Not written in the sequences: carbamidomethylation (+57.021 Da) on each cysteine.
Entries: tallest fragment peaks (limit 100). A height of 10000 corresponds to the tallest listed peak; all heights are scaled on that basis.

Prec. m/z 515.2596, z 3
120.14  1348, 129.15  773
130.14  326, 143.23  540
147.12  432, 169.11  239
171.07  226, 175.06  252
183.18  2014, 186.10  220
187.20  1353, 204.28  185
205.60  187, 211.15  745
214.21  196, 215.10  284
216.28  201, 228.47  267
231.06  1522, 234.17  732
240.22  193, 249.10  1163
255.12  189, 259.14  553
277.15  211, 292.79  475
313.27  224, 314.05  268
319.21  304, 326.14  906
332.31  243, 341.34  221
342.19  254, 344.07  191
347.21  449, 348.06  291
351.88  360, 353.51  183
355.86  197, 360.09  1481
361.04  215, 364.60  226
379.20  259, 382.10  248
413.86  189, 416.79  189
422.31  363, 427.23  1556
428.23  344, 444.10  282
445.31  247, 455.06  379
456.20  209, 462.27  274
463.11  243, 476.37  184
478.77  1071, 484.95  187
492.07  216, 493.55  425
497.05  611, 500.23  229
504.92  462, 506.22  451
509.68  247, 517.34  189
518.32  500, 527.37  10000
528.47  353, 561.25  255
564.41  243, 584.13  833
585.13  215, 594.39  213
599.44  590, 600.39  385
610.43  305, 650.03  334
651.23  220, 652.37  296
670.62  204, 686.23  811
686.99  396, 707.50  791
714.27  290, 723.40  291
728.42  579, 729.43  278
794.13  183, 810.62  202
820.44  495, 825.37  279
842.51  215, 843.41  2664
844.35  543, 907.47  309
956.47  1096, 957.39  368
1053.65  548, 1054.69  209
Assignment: EFTLPLDEHDLSK
Estimated confidence: 99%
Mods: none
Chemical formula: C69H106N16O24
Share of listed intensity explained: 44%
Backbone bonds with an ion: 10 of 12
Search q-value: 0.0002
Annotated peaks:
120.14,immonium F
129.15,y1-18
147.12,y1
234.17,y2
249.10,a2
259.14,b2-18
277.15,b2
347.21,y3
422.31,y7^2
462.27,y4
478.77,y8^2
527.37,y9^2
584.13,y10^2
728.42,y6
729.43,y6 isotope
843.41,y7
844.35,y7 isotope
956.47,y8
957.39,y8 isotope
1053.65,y9
1054.69,y9 isotope

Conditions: Sample from Methylorubrum extorquens PA1. Cells lysed in 8 M urea by sonication, reduced with TCEP, alkylated with iodoacetamide, trypsin-digested, C18-desalted; nanoLC on a 50 cm EASY-Spray C18 column, Orbitrap Fusion DDA top-speed with HCD and ion-trap MS2. Conditions of this sample: strain: PA1; material: bacterial cells. Proteins were proteolysed with trypsin. Precursors were fragmented using HCD; instrument: Orbitrap Fusion. Expect fragment mass errors of up to 0.5 m/z.